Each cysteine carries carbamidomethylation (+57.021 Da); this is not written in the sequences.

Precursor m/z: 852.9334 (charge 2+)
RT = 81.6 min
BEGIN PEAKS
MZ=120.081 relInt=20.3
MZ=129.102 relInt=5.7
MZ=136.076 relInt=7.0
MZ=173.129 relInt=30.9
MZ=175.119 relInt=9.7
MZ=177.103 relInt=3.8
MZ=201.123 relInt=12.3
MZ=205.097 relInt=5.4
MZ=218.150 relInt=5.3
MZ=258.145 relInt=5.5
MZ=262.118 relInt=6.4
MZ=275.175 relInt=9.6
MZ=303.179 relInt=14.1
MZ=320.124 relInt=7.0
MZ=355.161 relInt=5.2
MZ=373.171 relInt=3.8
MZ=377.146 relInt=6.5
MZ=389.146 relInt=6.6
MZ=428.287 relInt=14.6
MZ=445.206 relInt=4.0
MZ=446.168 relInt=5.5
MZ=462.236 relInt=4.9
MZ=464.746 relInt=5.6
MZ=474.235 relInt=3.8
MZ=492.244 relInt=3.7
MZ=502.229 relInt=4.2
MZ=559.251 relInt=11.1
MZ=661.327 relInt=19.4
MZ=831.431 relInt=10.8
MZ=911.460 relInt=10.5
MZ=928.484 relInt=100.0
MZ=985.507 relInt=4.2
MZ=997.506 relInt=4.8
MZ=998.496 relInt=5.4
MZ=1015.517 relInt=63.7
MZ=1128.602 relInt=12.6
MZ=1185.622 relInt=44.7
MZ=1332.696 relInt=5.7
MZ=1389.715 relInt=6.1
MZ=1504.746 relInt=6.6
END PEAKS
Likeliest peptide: SIDGFGLSPGITQEQR
Estimated probability: 0.99
Elemental formula: C73H117N21O26 | Calculated monoisotopic mass: 1703.8479 Da | Mass error: +2.6 ppm | Bond coverage: 11 of 15 | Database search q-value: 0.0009 | Observed mass: 1703.852 Da
Peak assignments:
ion	m/z
imm F	120.081
a2+	173.129
y1+	175.119
GF-CO internal	177.103
b2+	201.123
GF internal	205.097
GLS internal	258.145
GFG internal	262.118
y2+	303.179
DGF internal	320.124
b4-H2O+	355.161
b4+	373.171
DGFG internal	377.146
y8++	464.746
b5-H2O+	502.229
b6-H2O+	559.251
y5+	661.327
y7+	831.431
y8-NH3+	911.460
y8+	928.484
y9-H2O+	997.506
y9-NH3+	998.496
y9+	1015.517
y10+	1128.602
y11+	1185.622
y12+	1332.696
y13+	1389.715
y14+	1504.746

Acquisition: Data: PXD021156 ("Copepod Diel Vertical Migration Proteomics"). Recorded for this sample: organism: Pleuromamma xiphias; material: whole body (single copepod); setting: open ocean, subtropical Atlantic, plankton tow. Proteins were cut into peptides with trypsin. Mass spectrometer Q Exactive, fragmentation HCD.